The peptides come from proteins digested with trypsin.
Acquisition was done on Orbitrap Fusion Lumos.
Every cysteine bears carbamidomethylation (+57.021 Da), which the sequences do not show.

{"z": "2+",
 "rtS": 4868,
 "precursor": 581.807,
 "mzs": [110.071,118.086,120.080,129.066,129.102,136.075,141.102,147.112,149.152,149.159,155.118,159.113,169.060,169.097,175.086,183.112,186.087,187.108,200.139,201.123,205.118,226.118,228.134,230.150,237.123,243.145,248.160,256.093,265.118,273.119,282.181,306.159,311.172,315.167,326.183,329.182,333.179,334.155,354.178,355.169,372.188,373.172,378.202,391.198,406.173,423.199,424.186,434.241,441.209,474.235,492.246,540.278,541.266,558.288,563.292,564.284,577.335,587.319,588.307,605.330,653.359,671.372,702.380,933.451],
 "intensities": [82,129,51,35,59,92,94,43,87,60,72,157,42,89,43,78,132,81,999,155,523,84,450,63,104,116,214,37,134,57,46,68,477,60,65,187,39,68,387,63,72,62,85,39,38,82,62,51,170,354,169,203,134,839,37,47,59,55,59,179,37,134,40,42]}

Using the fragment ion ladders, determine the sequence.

With a charge of 2+, the precursor at m/z 581.807 amounts to 1161.599 Da as a neutral molecule.

y-ion series, C-terminus onward, starting at 19.018 (water plus a proton):
y1 118.086: +99.068 = V
y2 205.118: +87.032 = S
y3 333.179: +128.061 = Q
y? 558.288: +225.109 = a gap that could be P + Q
y? 671.372: +113.084 = L/I
Remainder from the last y ion to MH+: 491.23 = a stretch that the mass alone does not identify

Series: b; read from: N-terminus; start: a proton (1.007):
b2 228.134: +227.127 = a gap that could be A + R, or L/I + N, or Q + V
b3 329.182: +101.048 = T
b4 492.246: +163.064 = Y
b5 605.330: +113.084 = L/I
b6 702.380: +97.050 = P

Across the two ladders, b 702.380 to the complement of y 333.179: 128.06 = a gap that could be Q, or A + G

Reading, N- to C-terminus: {227.127}TYLP{128.06}QSV (unresolved stretches are given as masses). L stands for leucine or isoleucine, which have the same mass.

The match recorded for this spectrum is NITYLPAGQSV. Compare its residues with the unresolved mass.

- NI: calculated 227.127, observed 227.127
- AG: calculated 128.059, observed 128.06
The whole peptide comes to 1161.603 Da, against 1161.599 measured.

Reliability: 99%
Fragment ions: y1+ (118.086) | y2+ (205.118) | y3+ (333.179) | y6+ (558.288) | y7+ (671.372) | b2+ (228.134) | b3+ (329.182) | b4+ (492.246) | b5+ (605.330) | b6+ (702.380) | y2-H2O+ (187.108) | y3-H2O+ (315.167) | y4-H2O+ (372.188) | y4-NH3+ (373.172) | y6-H2O+ (540.278) | y6-NH3+ (541.266) | y7-H2O+ (653.359) | b3-H2O+ (311.172) | b4-H2O+ (474.235) | b5-H2O+ (587.319) | b5-NH3+ (588.307) | a2+ (200.139) | a5+ (577.335) | int. AG (129.066) | int. PA-CO (141.102) | int. PA (169.097) | int. GQ (186.087) | int. PAG (226.118) | int. TY-CO (237.123) | int. TY (265.118) | int. GQS (273.119) | int. LPA (282.181) | int. PAGQ (354.178) | int. ITY (378.202) | int. PAGQS (441.209) | immonium Y (136.075)